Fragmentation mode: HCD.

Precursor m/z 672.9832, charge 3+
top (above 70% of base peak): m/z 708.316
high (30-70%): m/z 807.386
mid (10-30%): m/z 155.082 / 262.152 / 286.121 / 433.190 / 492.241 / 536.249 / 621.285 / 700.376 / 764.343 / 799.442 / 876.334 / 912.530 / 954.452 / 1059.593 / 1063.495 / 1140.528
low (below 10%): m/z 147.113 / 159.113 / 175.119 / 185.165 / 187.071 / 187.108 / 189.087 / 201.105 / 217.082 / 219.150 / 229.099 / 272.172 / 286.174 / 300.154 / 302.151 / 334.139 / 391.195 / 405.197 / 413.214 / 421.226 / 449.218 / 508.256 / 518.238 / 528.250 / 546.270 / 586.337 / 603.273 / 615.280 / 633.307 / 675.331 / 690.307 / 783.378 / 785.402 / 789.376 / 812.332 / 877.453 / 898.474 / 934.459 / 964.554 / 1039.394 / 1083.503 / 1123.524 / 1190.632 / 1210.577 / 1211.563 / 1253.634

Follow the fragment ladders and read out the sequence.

Precursor m/z 672.9832, charge 3+, neutral mass 2015.928 Da.

Series: y; read from: C-terminus; start: water plus a proton (19.018):
y1 175.119: +156.101 = R
y2 262.152: +87.033 = S
y3 391.195: +129.043 = E
y4 492.241: +101.046 = T
y5 621.285: +129.044 = E
y6 708.316: +87.031 = S
y7 807.386: +99.070 = V
y8 954.452: +147.066 = F
y9 1083.503: +129.051 = E
y10 1140.528: +57.025 = G
Taking the last y ion from MH+ leaves 876.41 = a gap, not read here

In the b series, reading runs from the N-terminus and begins at a proton (1.007):
b2 155.082: +154.075 = possibly G + P
b3 302.151: +147.069 = F
b4 449.218: +147.067 = F
b5 536.249: +87.031 = S
b6 633.307: +97.058 = P
b7 764.343: +131.036 = M
b9 934.459: +170.116 = possibly A + V, or G + L/I
b10 1063.495: +129.036 = E
b11 1210.577: +147.082 = F

b 764.343 plus y 1140.528 differs from the neutral mass plus two protons by 113.07 = L/I

Putting the steps together: [gap 154.075]FFSPMLGEFVSETESR. This is not a full sequence. Mass does not tell L from I, so L stands for either.

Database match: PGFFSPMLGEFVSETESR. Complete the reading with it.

154.075: PG, 154.074 by calculation
Its calculated mass is 2015.930 Da, and the precursor gives 2015.928.

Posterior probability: 99%
Annotated peaks:
mz,ion
708.316,y6
807.386,y7
155.082,b2
492.241,y4
1063.495,b10
262.152,y2
1140.528,y10
954.452,y8
764.343,b7
621.285,y5
536.249,b5
187.071,int(GE)
302.151,b3
518.238,b5-H2O
175.119,y1
1210.577,b11
528.250,int(PMLGE)
449.218,b4
934.459,b9
187.108,int(VS)
690.307,y6-H2O
159.113,int(VS-CO)
421.226,a4
391.195,y3
300.154,int(LGE)
229.099,int(PM)
633.307,b6
1083.503,y9
603.273,y5-H2O
217.082,int(SE)
201.105,int(PM-CO)
508.256,a5
189.087,int(SE-CO)
334.139,int(GEF)
789.376,y7-H2O